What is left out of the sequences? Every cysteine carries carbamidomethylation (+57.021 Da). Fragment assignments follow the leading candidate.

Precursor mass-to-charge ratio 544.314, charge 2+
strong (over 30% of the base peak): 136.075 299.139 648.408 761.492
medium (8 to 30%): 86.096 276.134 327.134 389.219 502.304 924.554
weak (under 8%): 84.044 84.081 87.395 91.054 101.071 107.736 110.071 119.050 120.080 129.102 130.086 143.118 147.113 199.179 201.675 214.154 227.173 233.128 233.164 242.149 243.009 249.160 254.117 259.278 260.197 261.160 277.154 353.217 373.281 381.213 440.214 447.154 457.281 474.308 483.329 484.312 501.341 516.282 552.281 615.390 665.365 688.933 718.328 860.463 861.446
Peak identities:
ion	m/z
imm Y	136.08
a2	299.14
y6	761.49
y5	648.41
internal-IFQ	389.22
y7	924.55
b2	327.13
imm L/I	86.10
internal-FQ	276.13
internal-IFQI	502.30
y1	147.11
y3	373.28
y4	501.34
y2	260.20
imm F	120.08
internal-YI-CO	249.16
y1-H2O	129.10
internal-YIFQ	552.28
y4-NH3	484.31
imm Q	101.07
internal-IF	261.16
y1-NH3	130.09
internal-IF-CO	233.16
imm K-NH3	84.08
internal-QI	242.15
internal-YI	277.15
internal-IL-CO	199.18
imm Q-NH3	84.04
y4-H2O	483.33
b3	440.21
internal-IL	227.17
internal-QI-CO	214.15
Candidate: YYIFQILK (confidence 0.99)
Modified residues: none
Monoisotopic mass: 1086.6114 Da
Bond coverage: 7 of 7
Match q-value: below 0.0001
Precursor neutral mass: 1086.613 Da

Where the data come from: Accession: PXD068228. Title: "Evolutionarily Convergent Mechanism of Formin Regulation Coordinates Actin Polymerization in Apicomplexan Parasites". The analysed material came from Toxoplasma gondii ME49. Bead-bound proteins boiled in reducing buffer, partly separated on 12% Bis-Tris gel, Coomassie-stained, excised, reduced, alkylated, trypsin-digested in gel; 2 h C18 nanoLC on Orbitrap Eclipse, data-dependent HCD MS2. Conditions of this sample: strain: ME49; extract: in-gel tryptic digest. Enzymatic digestion was performed using trypsin. For these measurements the instrument was Orbitrap Eclipse.